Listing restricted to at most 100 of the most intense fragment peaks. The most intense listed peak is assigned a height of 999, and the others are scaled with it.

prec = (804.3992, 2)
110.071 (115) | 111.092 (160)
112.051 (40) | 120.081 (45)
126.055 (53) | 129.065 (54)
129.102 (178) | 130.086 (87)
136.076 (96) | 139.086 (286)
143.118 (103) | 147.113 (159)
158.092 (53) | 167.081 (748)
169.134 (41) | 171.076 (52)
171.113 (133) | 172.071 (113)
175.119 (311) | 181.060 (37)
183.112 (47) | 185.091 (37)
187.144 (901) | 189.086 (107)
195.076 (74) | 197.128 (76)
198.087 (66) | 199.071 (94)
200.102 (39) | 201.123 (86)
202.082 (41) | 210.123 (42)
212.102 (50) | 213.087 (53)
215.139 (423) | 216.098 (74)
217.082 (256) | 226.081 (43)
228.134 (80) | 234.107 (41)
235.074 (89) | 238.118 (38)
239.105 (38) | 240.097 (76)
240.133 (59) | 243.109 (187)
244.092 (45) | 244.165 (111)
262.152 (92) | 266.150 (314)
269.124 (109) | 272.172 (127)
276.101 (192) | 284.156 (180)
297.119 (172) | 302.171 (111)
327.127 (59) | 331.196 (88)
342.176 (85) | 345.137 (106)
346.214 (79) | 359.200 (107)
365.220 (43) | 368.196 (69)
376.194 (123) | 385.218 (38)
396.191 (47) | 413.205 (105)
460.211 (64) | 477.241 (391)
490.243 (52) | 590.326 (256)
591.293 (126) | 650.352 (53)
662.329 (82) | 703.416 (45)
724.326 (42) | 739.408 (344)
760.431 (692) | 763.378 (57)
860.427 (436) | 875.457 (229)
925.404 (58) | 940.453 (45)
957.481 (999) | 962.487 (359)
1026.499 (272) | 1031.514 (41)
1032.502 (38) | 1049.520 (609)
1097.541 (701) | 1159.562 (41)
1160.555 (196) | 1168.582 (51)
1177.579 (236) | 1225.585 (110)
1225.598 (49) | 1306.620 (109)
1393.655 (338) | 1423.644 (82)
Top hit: TLSEQSSN(+0.98)GIITNSR
ID confidence: 99%
PTMs: deamidation on N8 | Formula: C64H110N20O28 | Intensity explained: 37% | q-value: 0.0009 | Order not fixed by the main ion series: T1-L2
Labelled peaks:
158.092: y1-NH3
175.119: y1
187.144: a2
197.128: b2-H2O
215.139: b2
262.152: y2
302.171: b3
376.194: y3
413.205: b4-H2O
460.211: y4-NH3
477.241: y4
590.326: y5
703.416: y6
760.431: y7
875.457: y8
962.487: y9
1031.514: y10-H2O
1032.502: y10-NH3
1049.520: y10
1159.562: y11-H2O
1160.555: y11-NH3
1177.579: y11
1306.620: y12
1393.655: y13

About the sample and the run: The study covers Spodoptera frugiperda and Trichoplusia ni. Protein digestion was performed with trypsin. The peak lists were processed by MaxQuant, which moves fragments of known charge to their 1+ m/z.